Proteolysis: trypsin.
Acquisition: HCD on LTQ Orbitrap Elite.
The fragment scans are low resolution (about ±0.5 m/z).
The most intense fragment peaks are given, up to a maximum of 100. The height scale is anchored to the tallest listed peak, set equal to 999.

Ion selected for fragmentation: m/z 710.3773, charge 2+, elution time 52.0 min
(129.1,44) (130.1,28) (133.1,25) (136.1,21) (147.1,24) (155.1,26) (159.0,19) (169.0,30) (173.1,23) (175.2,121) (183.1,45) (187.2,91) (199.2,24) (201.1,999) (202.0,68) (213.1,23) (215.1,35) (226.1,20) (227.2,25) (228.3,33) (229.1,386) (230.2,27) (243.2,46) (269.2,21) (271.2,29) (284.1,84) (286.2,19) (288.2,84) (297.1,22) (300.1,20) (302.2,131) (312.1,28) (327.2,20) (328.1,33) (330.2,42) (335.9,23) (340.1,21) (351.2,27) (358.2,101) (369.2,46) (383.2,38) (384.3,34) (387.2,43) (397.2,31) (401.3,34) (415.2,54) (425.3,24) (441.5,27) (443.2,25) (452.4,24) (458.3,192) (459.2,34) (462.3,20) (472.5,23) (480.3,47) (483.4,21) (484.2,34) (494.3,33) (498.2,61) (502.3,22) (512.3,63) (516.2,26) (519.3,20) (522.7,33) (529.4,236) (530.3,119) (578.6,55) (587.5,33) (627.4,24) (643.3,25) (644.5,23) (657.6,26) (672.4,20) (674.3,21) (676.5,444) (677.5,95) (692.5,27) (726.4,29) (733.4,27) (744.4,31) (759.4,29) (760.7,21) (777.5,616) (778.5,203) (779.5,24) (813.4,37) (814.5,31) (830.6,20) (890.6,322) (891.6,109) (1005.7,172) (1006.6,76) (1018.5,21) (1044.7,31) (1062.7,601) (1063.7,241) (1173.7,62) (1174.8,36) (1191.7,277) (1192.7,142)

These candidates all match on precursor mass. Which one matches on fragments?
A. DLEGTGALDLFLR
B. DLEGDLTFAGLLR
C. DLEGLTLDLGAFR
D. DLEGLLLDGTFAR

The answer is B. For the b and y ions, the match counts are 11 for A, 17 for B, 8 for C and 10 for D.

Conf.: near certain
Labelled peaks: 175.2 [y1], 288.2 [y2], 401.3 [y3], 458.3 [y4], 529.4 [y5], 676.5 [y6], 777.5 [y7], 890.6 [y8], 1005.7 [y9], 1062.7 [y10], 1191.7 [y11], 229.1 [b2], 358.2 [b3], 415.2 [b4], 530.3 [b5], 643.3 [b6], 744.4 [b7], 271.2 [y2-NH3], 759.4 [y7-H2O], 1044.7 [y10-H2O], 1173.7 [y11-H2O], 340.1 [b3-H2O], 397.2 [b4-H2O], 726.4 [b7-H2O], 201.1 [a2], 330.2 [a3], 387.2 [a4], 502.3 [a5], 459.2 [y4 13C], 677.5 [y6 13C], 778.5 [y7 13C], 891.6 [y8 13C], 1006.6 [y9 13C], 1063.7 [y10 13C], 1192.7 [y11 13C]